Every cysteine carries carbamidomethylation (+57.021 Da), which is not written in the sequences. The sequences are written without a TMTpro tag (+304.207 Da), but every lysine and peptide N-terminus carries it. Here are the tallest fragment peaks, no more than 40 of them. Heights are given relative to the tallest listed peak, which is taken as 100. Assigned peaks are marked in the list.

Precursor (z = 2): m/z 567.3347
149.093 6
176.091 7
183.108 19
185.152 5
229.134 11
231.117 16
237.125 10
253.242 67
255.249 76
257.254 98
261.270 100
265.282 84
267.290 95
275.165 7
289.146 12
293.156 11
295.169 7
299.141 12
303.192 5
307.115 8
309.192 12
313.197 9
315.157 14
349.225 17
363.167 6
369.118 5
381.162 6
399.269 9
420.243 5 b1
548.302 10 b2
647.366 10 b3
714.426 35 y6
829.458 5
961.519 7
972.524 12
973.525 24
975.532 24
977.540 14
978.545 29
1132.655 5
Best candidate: DQVLAQR (85%) / another sequence or form (15%)
Modified residues: only the fixed ones
Monoisotopic mass: 1132.6525 Da
Backbone bonds with an ion: 3 of 6
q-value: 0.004
Measured neutral mass: 1132.655 Da

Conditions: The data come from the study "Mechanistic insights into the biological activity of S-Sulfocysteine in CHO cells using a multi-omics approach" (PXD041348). The sample is from Cricetulus griseus. Experimental condition: run type: fraction series; strain: CHO-K1 GS; material: cells; extract: tryptic peptides, high pH reversed-phase fraction; fraction: fraction 2. Proteolytic enzyme: trypsin. Analysis was carried out on timsTOF Pro.